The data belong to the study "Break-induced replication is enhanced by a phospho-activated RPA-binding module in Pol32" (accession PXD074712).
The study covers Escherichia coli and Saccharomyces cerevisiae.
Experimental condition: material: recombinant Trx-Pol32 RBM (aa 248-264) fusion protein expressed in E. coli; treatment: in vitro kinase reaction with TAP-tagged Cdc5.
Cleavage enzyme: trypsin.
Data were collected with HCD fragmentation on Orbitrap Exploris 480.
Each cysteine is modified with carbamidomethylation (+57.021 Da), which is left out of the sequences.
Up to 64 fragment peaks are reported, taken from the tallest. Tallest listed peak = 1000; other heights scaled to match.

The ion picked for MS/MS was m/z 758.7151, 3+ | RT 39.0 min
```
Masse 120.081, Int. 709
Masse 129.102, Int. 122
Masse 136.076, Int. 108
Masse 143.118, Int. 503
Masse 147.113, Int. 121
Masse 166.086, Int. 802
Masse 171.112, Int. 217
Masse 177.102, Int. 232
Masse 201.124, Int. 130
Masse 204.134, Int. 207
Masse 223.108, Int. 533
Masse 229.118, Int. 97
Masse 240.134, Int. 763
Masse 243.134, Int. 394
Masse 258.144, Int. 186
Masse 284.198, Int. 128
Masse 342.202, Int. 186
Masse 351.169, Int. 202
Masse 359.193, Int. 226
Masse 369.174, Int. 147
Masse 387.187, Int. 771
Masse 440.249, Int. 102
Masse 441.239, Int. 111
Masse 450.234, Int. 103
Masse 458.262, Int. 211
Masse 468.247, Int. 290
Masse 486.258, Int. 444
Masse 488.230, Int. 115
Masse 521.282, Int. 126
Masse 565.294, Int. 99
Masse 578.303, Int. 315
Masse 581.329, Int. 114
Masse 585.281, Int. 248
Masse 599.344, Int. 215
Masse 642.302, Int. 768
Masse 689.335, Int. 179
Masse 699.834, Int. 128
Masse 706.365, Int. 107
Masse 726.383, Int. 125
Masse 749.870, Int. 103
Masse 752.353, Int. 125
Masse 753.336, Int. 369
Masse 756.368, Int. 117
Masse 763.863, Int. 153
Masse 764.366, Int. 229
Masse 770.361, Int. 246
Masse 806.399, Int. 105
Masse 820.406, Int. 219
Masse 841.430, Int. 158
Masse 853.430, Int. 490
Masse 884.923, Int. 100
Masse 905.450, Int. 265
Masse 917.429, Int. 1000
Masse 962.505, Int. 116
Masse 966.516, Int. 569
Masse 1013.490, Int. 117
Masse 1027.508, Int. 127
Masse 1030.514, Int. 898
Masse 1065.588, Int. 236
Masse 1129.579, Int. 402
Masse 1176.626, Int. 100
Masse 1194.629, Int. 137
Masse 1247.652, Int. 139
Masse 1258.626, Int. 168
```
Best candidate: GLIYNEVHLHAPHAEQLEGF
Confidence in the match: probable
Modifications: none | Formula: C104H152N28O30 | Calculated mass: 2273.1229 Da | Backbone bonds with an ion: 8 of 19 | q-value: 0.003 | Residues the ladder does not order: G1-L2, Y4-H10, P12-E15, L17-E18
Peaks accounted for:
166.086 y1
223.108 y2
171.112 b2
284.198 b3
1176.626 b10
1247.652 b11
841.430 b15²⁺
905.450 b16²⁺
143.118 a2
120.081 Imm-F
136.076 Imm-Y